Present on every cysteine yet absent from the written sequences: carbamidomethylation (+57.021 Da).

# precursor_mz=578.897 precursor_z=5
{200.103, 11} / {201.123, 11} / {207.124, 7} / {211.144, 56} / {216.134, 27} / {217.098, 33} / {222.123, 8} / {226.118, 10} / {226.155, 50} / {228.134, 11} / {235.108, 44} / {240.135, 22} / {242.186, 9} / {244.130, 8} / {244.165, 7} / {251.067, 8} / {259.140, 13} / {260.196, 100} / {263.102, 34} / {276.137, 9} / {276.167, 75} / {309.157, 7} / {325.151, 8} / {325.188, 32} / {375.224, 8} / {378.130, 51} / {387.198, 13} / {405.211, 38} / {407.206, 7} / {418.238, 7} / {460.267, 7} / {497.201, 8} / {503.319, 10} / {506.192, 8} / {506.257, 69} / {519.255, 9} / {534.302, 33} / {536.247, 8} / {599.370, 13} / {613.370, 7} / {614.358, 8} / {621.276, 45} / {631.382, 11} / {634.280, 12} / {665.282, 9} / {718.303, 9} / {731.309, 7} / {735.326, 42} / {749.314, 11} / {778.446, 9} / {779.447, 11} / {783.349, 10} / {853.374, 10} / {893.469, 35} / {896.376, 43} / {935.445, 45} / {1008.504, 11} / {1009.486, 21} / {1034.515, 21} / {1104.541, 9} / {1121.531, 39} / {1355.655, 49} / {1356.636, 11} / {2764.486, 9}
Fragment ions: y2 (276.167), y4 (506.257), y12 (1355.655), y5 (621.276), y8 (935.445), y6 (735.326), y10 (1121.531), y3 (405.211), int. PLN (325.188), y9 (1034.515), y2-NH3 (259.140), y3-H2O (387.198), y6-NH3 (718.303), int. PKPH (460.267)
Proposed peptide: AVPLNASKQDGPMPKPHSVSLNDTETR as its M+1 isotope, strong
Mods: none
Elemental formula: C122H201N37O42S
Protein match: Vesicle-associated membrane protein-associated protein A (VAPA, Q9P0L0)
Residues: 147-173

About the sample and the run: The sample under study is from Homo sapiens. Sample conditions: material: colon mucosa biopsy; clinical group: rheumatoid arthritis, gastrointestinal healthy; method: label-free LC-MS/MS, Q Exactive Plus, positive DDA. The proteins had been digested by trypsin. How were the ions fragmented? By HCD.